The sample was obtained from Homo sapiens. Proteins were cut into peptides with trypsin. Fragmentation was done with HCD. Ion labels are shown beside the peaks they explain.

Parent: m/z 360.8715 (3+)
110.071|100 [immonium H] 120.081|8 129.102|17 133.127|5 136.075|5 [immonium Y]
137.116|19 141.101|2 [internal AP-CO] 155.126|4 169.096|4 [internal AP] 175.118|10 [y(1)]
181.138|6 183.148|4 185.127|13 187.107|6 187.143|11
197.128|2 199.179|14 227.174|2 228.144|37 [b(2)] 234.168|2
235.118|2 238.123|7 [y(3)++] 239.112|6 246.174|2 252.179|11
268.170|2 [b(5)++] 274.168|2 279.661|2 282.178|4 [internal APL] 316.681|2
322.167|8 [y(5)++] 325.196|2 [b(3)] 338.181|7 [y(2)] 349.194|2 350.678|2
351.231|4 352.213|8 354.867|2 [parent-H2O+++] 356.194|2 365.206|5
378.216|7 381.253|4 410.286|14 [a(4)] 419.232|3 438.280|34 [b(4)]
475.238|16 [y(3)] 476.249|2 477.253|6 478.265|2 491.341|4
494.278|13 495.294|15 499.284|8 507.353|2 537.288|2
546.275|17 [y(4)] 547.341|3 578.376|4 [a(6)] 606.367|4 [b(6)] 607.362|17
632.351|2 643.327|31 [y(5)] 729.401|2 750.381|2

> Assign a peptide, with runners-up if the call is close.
{"RAPLPAHYR": "confident, 99%"}